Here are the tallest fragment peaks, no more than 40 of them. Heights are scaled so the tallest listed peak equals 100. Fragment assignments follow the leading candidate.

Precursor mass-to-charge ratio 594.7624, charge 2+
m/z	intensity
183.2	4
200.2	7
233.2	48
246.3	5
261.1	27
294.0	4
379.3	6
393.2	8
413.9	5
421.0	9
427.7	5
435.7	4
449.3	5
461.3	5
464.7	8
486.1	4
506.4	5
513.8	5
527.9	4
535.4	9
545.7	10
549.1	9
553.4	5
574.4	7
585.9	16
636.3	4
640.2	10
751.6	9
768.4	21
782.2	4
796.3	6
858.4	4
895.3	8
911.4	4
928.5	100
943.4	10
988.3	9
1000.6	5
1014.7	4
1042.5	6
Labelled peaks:
246.3	y2
553.4	y4
640.2	y5
768.4	y6
928.5	y7
464.7	y7 2+
261.1	b2
421.0	b3
549.1	b4
636.3	b5
796.3	b6
943.4	b7
1042.5	b8
535.4	y4-H2O
911.4	y7-NH3
233.2	a2
393.2	y3 or a3
585.9	precursor-H2O 2+
Peptide matches:
1) PYC[Carbamidomethyl]QSC[Carbamidomethyl]FVK 99%
Mods: carbamidomethylation on C3 and carbamidomethylation on C6; Error: -0.1 ppm; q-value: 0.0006; Species: Mus musculus

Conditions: The sample originates from Mus musculus. Recorded for this sample: material: oncogene-expressing (E1A, HRas G12V) mouse embryonic fibroblasts; genotype: control shRNA (Renilla); medium: DMEM with 10% FBS. The peptides come from proteins digested with trypsin. The spectra come from Orbitrap Eclipse, and fragmentation was by HCD. Fragments were measured at unit resolution, so match them within 0.5 m/z.